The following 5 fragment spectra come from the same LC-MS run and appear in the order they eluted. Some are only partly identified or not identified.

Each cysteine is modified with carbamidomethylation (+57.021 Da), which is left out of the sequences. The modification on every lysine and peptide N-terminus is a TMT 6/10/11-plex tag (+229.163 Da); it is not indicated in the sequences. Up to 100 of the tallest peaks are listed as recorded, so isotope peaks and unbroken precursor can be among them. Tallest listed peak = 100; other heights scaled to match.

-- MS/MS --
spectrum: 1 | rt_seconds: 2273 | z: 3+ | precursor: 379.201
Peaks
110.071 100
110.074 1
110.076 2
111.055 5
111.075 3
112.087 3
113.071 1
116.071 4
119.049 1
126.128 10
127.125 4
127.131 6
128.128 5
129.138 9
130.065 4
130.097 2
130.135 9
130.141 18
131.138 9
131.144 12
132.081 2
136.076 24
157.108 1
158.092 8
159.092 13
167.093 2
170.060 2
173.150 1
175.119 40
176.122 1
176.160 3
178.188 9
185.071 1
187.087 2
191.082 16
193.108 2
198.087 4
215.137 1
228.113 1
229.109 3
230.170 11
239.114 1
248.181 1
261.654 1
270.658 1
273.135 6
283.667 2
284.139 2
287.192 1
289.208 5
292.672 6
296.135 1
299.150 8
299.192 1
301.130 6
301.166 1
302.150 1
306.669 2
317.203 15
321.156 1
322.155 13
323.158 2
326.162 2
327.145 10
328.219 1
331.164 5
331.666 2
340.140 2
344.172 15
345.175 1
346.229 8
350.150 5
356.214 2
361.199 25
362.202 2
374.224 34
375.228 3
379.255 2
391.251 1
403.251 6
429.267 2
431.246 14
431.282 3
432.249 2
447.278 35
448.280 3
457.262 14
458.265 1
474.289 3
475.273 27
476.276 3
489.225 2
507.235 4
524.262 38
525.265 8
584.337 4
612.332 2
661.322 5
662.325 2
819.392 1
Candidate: SGTHYWR, 99%
PTMs: only the fixed ones
Precursor neutral mass: 1134.581 Da
Explained peaks:
| m/z | ion |
|---|---|
| 175.119 | y1 |
| 361.199 | y2 |
| 524.262 | y3 |
| 661.322 | y4 |
| 331.164 | y4^2+ |
| 819.392 | y6 |
| 317.203 | b1 |
| 374.224 | b2 |
| 475.273 | b3 |
| 612.332 | b4 |
| 306.669 | b4^2+ |
| 157.108 | y1-18 |
| 158.092 | y1-17 |
| 344.172 | y2-17 |
| 507.235 | y3-17 |
| 356.214 | b2-18 |
| 457.262 | b3-18 |
| 289.208 | a1 |
| 346.229 | a2 |
| 447.278 | a3 |
| 584.337 | a4 |
| 239.114 | internal TH |
| 273.135 | internal HY-28 |
| 296.135 | internal GTH |
| 301.130 | internal HY |
| 322.155 | internal YW-28 |
| 350.150 | internal YW |
| 110.071 | imm. H |
| 112.087 | imm. R-17 |
| 136.076 | imm. Y |
| 159.092 | imm. W |
| 230.170 | cleaved tag |
| 126.128 | tag reporter |
| 127.125 | tag reporter |
| 127.131 | tag reporter |
| 128.128 | tag reporter |
| 129.138 | tag reporter |
| 130.135 | tag reporter |
| 130.141 | tag reporter |
| 131.138 | tag reporter |
| 131.144 | tag reporter |
| 176.122 | y1 isotope |
| 323.158 | internal YW-28 isotope |
| 331.666 | y4^2+ isotope |
| 345.175 | y2-17 isotope |
| 362.202 | y2 isotope |
| 375.228 | b2 isotope |
| 448.280 | a3 isotope |
| 458.265 | b3-18 isotope |
| 476.276 | b3 isotope |
| 525.265 | y3 isotope |
| 662.325 | y4 isotope |

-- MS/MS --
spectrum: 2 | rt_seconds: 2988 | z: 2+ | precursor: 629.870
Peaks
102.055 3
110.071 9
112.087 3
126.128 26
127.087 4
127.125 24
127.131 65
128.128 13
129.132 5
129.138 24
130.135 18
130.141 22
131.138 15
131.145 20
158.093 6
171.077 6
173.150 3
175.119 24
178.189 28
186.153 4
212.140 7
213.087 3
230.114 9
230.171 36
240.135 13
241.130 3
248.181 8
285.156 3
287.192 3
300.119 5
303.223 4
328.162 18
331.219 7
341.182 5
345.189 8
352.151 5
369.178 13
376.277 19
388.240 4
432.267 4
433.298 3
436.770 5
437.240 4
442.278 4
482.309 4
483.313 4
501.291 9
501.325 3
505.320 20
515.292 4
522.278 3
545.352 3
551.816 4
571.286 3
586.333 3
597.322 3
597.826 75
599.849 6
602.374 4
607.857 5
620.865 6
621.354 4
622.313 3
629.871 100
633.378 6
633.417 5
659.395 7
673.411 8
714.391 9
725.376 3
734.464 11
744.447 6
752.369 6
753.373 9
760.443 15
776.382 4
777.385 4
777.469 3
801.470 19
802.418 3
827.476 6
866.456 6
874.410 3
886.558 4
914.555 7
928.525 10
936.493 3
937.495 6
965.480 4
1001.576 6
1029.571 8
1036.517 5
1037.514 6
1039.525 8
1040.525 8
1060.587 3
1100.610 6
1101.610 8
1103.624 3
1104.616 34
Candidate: TTIGAAGLP[+15.9949]GR, 75%
Precursor neutral mass: 1257.725 Da
Explained peaks:
| m/z | ion |
|---|---|
| 175.119 | y1 |
| 345.189 | y3 |
| 515.292 | y5 |
| 586.333 | y6 |
| 714.391 | y8 |
| 827.476 | y9 |
| 928.525 | y10 |
| 331.219 | b1 |
| 432.267 | b2 |
| 545.352 | b3 |
| 602.374 | b4 |
| 673.411 | b5 |
| 744.447 | b6 |
| 801.470 | b7 |
| 914.555 | b8 |
| 158.093 | y1-17 |
| 328.162 | y3-17 |
| 285.156 | y6-17^2+ |
| 303.223 | a1 |
| 886.558 | a8 |
| 620.865 | p-18^2+ |
| 621.354 | p-17^2+ |
| 629.871 | p^2+ |
| 341.182 | internal GLP[+15.9949]G |
| 112.087 | imm. R-17 |
| 230.171 | cleaved tag |
| 126.128 | tag reporter |
| 127.125 | tag reporter |
| 127.131 | tag reporter |
| 128.128 | tag reporter |
| 129.132 | tag reporter |
| 129.138 | tag reporter |
| 130.135 | tag reporter |
| 130.141 | tag reporter |
| 131.138 | tag reporter |
| 131.145 | tag reporter |

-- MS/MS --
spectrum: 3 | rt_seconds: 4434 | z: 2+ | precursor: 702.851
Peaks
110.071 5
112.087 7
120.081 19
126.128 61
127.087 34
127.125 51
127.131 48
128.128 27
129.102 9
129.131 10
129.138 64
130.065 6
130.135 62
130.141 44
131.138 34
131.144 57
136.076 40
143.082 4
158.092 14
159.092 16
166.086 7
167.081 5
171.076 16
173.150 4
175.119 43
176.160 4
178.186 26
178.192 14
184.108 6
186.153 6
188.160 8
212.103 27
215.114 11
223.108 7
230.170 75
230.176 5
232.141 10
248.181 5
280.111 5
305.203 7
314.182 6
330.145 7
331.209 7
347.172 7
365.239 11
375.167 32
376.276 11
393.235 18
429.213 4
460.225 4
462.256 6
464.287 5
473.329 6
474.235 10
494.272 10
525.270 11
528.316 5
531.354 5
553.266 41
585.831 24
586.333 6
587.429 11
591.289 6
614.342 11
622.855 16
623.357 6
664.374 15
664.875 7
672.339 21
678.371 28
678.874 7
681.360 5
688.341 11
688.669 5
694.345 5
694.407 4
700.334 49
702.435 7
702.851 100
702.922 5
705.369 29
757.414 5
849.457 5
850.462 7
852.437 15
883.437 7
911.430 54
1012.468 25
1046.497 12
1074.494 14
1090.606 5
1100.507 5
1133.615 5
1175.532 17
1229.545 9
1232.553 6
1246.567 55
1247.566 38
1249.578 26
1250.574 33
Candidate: YCFPNYVGR, 99%
PTMs: only the fixed ones
Precursor neutral mass: 1403.687 Da
Explained peaks:
| m/z | ion |
|---|---|
| 175.119 | y1 |
| 232.141 | y2 |
| 331.209 | y3 |
| 494.272 | y4 |
| 705.369 | y6 |
| 852.437 | y7 |
| 1012.468 | y8 |
| 393.235 | b1 |
| 553.266 | b2 |
| 700.334 | b3 |
| 911.430 | b5 |
| 1074.494 | b6 |
| 158.092 | y1-17 |
| 215.114 | y2-17 |
| 314.182 | y3-17 |
| 591.289 | y5-17 |
| 688.341 | y6-17 |
| 365.239 | a1 |
| 525.270 | a2 |
| 672.339 | a3 |
| 883.437 | a5 |
| 1046.497 | a6 |
| 694.345 | p-17^2+ |
| 702.851 | p^2+ |
| 375.167 | internal PNY |
| 474.235 | internal PNYV |
| 112.087 | imm. R-17 |
| 120.081 | imm. F |
| 136.076 | imm. Y |
| 230.170 | cleaved tag |
| 126.128 | tag reporter |
| 127.125 | tag reporter |
| 127.131 | tag reporter |
| 128.128 | tag reporter |
| 129.131 | tag reporter |
| 129.138 | tag reporter |
| 130.135 | tag reporter |
| 130.141 | tag reporter |
| 131.138 | tag reporter |
| 131.144 | tag reporter |

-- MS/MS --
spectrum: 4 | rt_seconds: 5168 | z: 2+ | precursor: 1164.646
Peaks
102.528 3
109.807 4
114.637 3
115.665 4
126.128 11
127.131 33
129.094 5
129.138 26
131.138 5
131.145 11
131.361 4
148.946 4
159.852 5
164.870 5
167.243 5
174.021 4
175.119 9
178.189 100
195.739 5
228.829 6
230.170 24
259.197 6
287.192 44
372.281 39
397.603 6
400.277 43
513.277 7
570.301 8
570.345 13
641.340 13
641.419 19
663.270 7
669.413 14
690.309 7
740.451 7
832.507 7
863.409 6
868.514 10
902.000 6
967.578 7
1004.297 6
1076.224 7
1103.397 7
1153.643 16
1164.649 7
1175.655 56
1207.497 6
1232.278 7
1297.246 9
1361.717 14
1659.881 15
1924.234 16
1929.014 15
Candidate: GLP[+15.9949]GVAGAVGEPGPLGIAGPP[+15.9949]GAR, 70%
Precursor neutral mass: 2327.277 Da
Explained peaks:
| m/z | ion |
|---|---|
| 175.119 | y1 |
| 513.277 | y5 |
| 570.301 | y6 |
| 641.340 | y7 |
| 1175.655 | y13 |
| 1361.717 | y15 |
| 1659.881 | y19 |
| 1929.014 | y22 |
| 287.192 | b1 |
| 400.277 | b2 |
| 570.345 | b4 |
| 669.413 | b5 |
| 740.451 | b6 |
| 868.514 | b8 |
| 967.578 | b9 |
| 1153.643 | b11 |
| 259.197 | a1 |
| 372.281 | a2 |
| 641.419 | a5 |
| 1164.649 | p^2+ |
| 230.170 | cleaved tag |
| 126.128 | tag reporter |
| 127.131 | tag reporter |
| 129.138 | tag reporter |
| 131.138 | tag reporter |
| 131.145 | tag reporter |

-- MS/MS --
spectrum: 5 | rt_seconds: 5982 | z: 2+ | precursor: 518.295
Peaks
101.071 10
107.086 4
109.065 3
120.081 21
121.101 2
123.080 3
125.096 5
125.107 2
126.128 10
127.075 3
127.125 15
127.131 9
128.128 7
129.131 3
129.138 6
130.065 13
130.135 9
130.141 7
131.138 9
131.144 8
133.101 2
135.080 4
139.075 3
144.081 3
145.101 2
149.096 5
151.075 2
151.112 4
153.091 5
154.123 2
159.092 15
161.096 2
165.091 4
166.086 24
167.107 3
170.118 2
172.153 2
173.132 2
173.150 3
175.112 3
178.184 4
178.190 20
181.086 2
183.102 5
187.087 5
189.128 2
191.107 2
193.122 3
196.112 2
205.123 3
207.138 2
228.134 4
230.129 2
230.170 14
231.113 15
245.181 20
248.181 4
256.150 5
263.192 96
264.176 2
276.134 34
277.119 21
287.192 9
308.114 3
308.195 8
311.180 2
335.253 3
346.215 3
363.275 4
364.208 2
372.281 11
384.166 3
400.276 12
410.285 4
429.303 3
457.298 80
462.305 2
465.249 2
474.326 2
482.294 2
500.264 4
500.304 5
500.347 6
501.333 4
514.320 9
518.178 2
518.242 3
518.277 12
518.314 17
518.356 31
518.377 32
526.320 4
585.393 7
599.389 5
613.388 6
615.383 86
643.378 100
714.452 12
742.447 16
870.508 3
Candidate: GLGWVQF, 95%
PTMs: only the fixed ones
Precursor neutral mass: 1034.575 Da
Explained peaks:
| m/z | ion |
|---|---|
| 166.086 | y1 |
| 287.192 | b1 |
| 400.276 | b2 |
| 457.298 | b3 |
| 643.378 | b4 |
| 742.447 | b5 |
| 870.508 | b6 |
| 276.134 | y2-18 |
| 277.119 | y2-17 |
| 372.281 | a2 |
| 429.303 | a3 |
| 615.383 | a4 |
| 714.452 | a5 |
| 101.071 | imm. Q |
| 120.081 | imm. F |
| 159.092 | imm. W |
| 230.170 | cleaved tag |
| 126.128 | tag reporter |
| 127.125 | tag reporter |
| 127.131 | tag reporter |
| 128.128 | tag reporter |
| 129.131 | tag reporter |
| 129.138 | tag reporter |
| 130.135 | tag reporter |
| 130.141 | tag reporter |
| 131.138 | tag reporter |
| 131.144 | tag reporter |

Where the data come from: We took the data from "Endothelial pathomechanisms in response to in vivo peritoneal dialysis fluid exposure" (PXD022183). Sample origin: Homo sapiens. The study examines how exposure to conventional glucose-based peritoneal dialysis fluid changes the proteome of peritoneal vascular endothelium. Omental arterioles were micro-dissected from biopsies of children on peritoneal dialysis and of age-matched controls with normal renal function, then compared by TMT multiplexed proteomics; a parallel in vitro endothelial cell model tested dialysis fluid with and without alanyl-glutamine. The digesting enzyme was trypsin. Instrument and fragmentation method: Q Exactive, HCD.